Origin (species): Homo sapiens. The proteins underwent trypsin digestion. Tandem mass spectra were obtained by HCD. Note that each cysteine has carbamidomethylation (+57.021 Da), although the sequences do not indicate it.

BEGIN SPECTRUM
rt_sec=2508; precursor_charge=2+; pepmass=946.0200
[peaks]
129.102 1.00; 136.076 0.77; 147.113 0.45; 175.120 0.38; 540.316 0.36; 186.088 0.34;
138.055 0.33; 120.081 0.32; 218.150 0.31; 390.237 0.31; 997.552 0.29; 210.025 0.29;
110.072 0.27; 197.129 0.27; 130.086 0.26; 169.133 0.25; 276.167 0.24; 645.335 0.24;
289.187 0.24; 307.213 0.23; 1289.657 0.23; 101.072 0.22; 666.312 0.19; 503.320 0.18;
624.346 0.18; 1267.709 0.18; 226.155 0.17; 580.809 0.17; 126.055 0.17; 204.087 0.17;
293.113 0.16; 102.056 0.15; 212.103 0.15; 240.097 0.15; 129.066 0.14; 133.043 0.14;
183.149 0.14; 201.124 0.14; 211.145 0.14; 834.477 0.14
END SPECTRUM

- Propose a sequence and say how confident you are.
  1) KPVGGNAPLYYEVLTAAK | firm

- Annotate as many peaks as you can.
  {"147.113": "y1", "218.150": "y2", "289.187": "y3", "390.237": "y4", "503.320": "y5", "1267.709": "y11", "226.155": "b2", "624.346": "b7", "834.477": "b9", "997.552": "b10", "580.809": "b11²⁺", "1289.657": "b12", "645.335": "b12²⁺", "129.102": "y1-H2O", "130.086": "y1-NH3", "201.124": "y2-NH3", "307.213": "b3-H2O", "169.133": "int. PV-CO", "183.149": "int. PL-CO", "186.088": "int. NA", "197.129": "int. PV", "211.145": "int. PL", "293.113": "int. YE", "666.312": "int. PLYYE", "102.056": "immonium E", "136.076": "immonium Y"}

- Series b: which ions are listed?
  b2, b7, b9, b10, b11 and b12.

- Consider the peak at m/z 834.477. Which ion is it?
  Ion b9 is the peak at m/z 834.477: the first 9 residues (KPVGGNAPL), charge 1+.